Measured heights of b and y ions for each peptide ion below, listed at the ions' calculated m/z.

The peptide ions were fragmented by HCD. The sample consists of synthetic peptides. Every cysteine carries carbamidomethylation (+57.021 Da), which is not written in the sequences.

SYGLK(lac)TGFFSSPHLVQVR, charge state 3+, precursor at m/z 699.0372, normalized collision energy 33
175.1190 28 y1+
251.1026 37 b2+
274.1874 5 y2+
308.1241 80 b3+
376.2323 18 y6++
402.2459 25 y3+
424.7587 23 y7++
468.2747 4 y8++
501.3144 30 y4+
511.7907 8 y9++
585.3250 24 y10++
614.3984 26 y5+
658.8591 14 y11++
687.3699 30 y12++
737.8937 52 y13++
751.4573 19 y6+
837.9517 20 y14++
848.5101 100 y7+
923.0045 7 y16++
935.5421 36 y8+
1022.5742 73 y9+
1073.5303 5 b9+
1169.6426 42 y10+
1316.7109 9 y11+
1373.7324 32 y12+
1474.7802 26 y13+

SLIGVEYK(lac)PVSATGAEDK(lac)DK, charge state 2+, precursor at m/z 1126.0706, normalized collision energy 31
147.1128 5 y1+
201.1234 12 b2+
314.2074 6 b3+
371.2289 16 b4+
462.2558 7 y3+
470.2973 8 b5+
577.2828 11 y4+
599.3399 8 b6+
706.3254 1 y5+
745.3727 6 y13++
762.4033 5 b7+
773.4116 1 b15++
777.3625 4 y6+
834.3840 4 y7+
935.4316 16 y8+
962.5193 12 b8+
995.5044 5 b18++
1006.4688 19 y9+
1026.0126 4 y18++
1059.5721 1 b9+
1093.5007 20 y10+
1158.6405 1 b10+
1192.5692 1 y11+
1289.6219 100 y12+
1489.7380 20 y13+
1652.8014 5 y14+
1781.8440 6 y15+

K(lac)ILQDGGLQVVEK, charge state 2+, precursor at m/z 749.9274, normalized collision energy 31
147.1128 26 y1+
276.1554 20 y2+
314.2074 100 b2+
375.2238 36 y3+
415.2425 2 y8++
427.2915 27 b3+
449.2556 1 b8++
474.2922 12 y4+
513.2849 3 b9++
536.7853 1 y10++
555.3501 7 b4+
562.8192 1 b10++
593.3273 7 y11++
602.3508 10 y5+
670.3770 9 b5+
727.3985 2 b6+
772.4564 7 y7+
829.4778 13 y8+
897.5040 2 b8+
944.5048 34 y9+
1025.5626 3 b9+
1072.5634 19 y10+
1124.6310 1 b10+
1185.6473 30 y11+
1298.7314 2 y12+

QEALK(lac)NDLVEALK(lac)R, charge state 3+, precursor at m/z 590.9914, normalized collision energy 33
175.1190 19 y1+
244.6632 3 y3++
258.1085 5 b2+
280.1818 1 y4++
321.6765 4 b5++
329.1456 8 b3+
375.2350 14 y2+
378.6980 2 b6++
394.2372 2 y6++
436.2114 9 b7++
442.2296 11 b4+
488.3191 18 y3+
542.2877 1 b9++
559.3562 46 y4+
642.3457 9 b5+
688.3988 100 y5+
756.3887 1 b6+
787.4672 58 y6+
871.4156 28 b7+
900.5513 6 y7+
984.4996 7 b8+
1015.5782 2 y8+
1129.6212 1 y9+

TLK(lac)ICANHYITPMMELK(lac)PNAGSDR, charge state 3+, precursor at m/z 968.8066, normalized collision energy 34
175.1190 20 y1+
215.1390 4 b2+
290.1459 2 y2+
358.6697 3 y7++
415.2551 10 b3+
434.1994 4 y4+
505.2365 4 y5+
528.3392 2 b4+
579.7911 10 y10++
619.2794 5 y6+
716.3322 100 y7+
916.4483 24 y8+
947.9555 5 y16++
1029.5323 20 y9+
1158.5750 42 y10+
1289.6155 11 y11+
1420.6559 3 y12+
1517.7086 11 y13+
1618.7563 4 y14+

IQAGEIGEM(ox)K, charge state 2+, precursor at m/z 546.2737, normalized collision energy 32
147.1128 29 y1+
242.1499 100 b2+
294.1482 21 y2+
297.1518 1 y5++
313.1870 15 b3+
370.2085 1 b4+
480.2122 31 y4+
489.7317 5 y9++
499.2511 3 b5+
593.2963 9 y5+
612.3351 2 b6+
722.3389 2 y6+
779.3604 10 y7+
850.3975 35 y8+
978.4561 2 y9+

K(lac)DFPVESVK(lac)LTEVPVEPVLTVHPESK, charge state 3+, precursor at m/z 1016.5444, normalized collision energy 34
147.1128 3 y1+
234.1448 12 y2+
316.1503 36 b2+
363.1874 2 y3+
460.2402 33 y4+
463.2187 48 b3+
505.2875 2 y9++
553.8138 6 y10++
560.2715 4 b4+
587.8032 11 b9++
597.2991 30 y5+
618.3351 3 y11++
659.3399 15 b5+
694.8690 3 b11++
696.3675 9 y6+
716.3958 11 y13++
765.9299 2 y14++
788.3825 14 b6+
797.4152 17 y7+
875.4146 8 b7+
910.4993 17 y8+
974.4829 23 b8+
1009.5677 4 y9+
1106.6205 69 y10+
1174.5990 17 b9+
1235.6631 16 y11+
1287.6831 5 b10+
1334.7314 22 y12+
1431.7842 100 y13+
1517.7733 2 b12+
1530.8527 8 y14+
1616.8418 2 b13+
1659.8953 3 y15+
1760.9429 6 y16+
1874.0270 2 y17+

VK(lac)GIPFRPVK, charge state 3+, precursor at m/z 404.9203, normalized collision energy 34
147.1128 46 y1+
300.1918 12 b2+
343.2340 15 y3+
357.2133 13 b3+
372.2318 41 y6++
499.3351 10 y4+
646.4035 19 y5+
743.4563 100 y6+
913.5618 15 y8+

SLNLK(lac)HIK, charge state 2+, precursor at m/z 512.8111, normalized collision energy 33
147.1128 29 y1+
201.1234 35 b2+
260.1969 19 y2+
315.1663 19 b3+
355.7316 4 y5++
397.2558 35 y3+
412.7531 27 y6++
428.2504 17 b4+
469.2951 8 y7++
597.3719 44 y4+
628.3665 2 b5+
710.4559 33 y5+
765.4254 8 b6+
824.4988 100 y6+
878.5094 4 b7+
937.5829 2 y7+

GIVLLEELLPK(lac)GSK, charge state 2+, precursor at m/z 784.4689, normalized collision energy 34
147.1128 2 y1+
171.1128 18 b2+
270.1812 48 b3+
291.1663 9 y3+
383.2653 14 b4+
491.2824 6 y4+
496.3493 4 b5+
588.3351 100 y5+
625.3920 4 b6+
701.4192 21 y6+
754.4345 5 b7+
814.5033 9 y7+
867.5186 2 b8+
943.5459 12 y8+
1072.5885 25 y9+
1185.6725 15 y10+
1298.7566 6 y11+
1397.8250 1 y12+

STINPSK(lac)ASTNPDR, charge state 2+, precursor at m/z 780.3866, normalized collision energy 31
175.1190 18 y1+
189.0870 24 b2+
290.1459 1 y2+
302.1711 7 b3+
380.6828 1 y7++
387.1987 32 y3+
416.2140 12 b4+
480.7409 2 y8++
501.2416 17 y4+
513.2667 1 b5+
524.2569 3 y9++
530.2695 3 b10++
572.7833 66 y10++
600.2988 2 b6+
602.2892 6 y5+
629.8047 10 y11++
689.3213 27 y6+
760.3584 44 y7+
871.4520 1 b8+
960.4745 14 y8+
1047.5065 21 y9+
1144.5593 100 y10+
1258.6022 25 y11+
1371.6863 3 y12+

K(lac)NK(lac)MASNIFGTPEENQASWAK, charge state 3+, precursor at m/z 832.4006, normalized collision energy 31
147.1128 14 y1+
218.1499 23 y2+
315.1663 29 b2+
323.6651 2 b4++
359.1836 18 b5++
402.6996 3 b6++
402.7036 3 y7++
404.2292 13 y3+
459.7211 3 b7++
467.2249 5 y8++
491.2613 18 y4+
515.2824 41 b3+
516.2631 40 b8++
562.2984 17 y5+
580.2725 54 y10++
589.7974 2 b9++
618.3081 13 b10++
630.7964 13 y11++
646.3229 24 b4+
690.3569 5 y6+
717.3583 31 b12++
717.3600 31 b5+
804.3920 13 b6+
804.3999 13 y7+
846.4009 6 b14++
846.4048 6 y15++
903.4224 6 b15++
918.4349 54 b7+
925.4394 1 y17++
933.4424 14 y8+
1031.5190 34 b8+
1062.4851 14 y9+
1148.0392 1 y20++
1159.5378 100 y10+
1178.5874 11 b9+
1235.6089 1 b10+
1260.5854 9 y11+
1317.6069 21 y12+
1336.6566 2 b11+
1433.7094 1 b12+
1464.6754 7 y13+

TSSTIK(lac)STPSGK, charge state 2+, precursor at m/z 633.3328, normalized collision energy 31
147.1128 5 y1+
189.0870 53 b2+
204.1343 15 y2+
276.1190 5 b3+
291.1663 11 y3+
377.1667 8 b4+
388.2191 89 y4+
388.7111 6 y7++
445.2531 20 y8++
489.2667 26 y5+
490.2508 9 b5+
495.7769 5 y9++
539.2930 3 y10++
560.2800 1 b11++
576.2988 74 y6+
582.8090 1 y11++
690.3668 2 b6+
776.4149 100 y7+
878.4465 1 b8+
889.4989 38 y8+
990.5466 21 y9+
1062.5314 1 b10+
1077.5786 34 y10+
1164.6107 4 y11+

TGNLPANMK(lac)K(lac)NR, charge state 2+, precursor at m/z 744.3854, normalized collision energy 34
159.0764 10 b2+
175.1190 10 y1+
273.1194 53 b3+
289.1619 4 y2+
386.2034 6 b4+
489.2780 4 y3+
551.7873 14 y8++
689.3940 6 y4+
820.4346 7 y5+
934.4775 10 y6+
1005.5146 16 y7+
1102.5674 100 y8+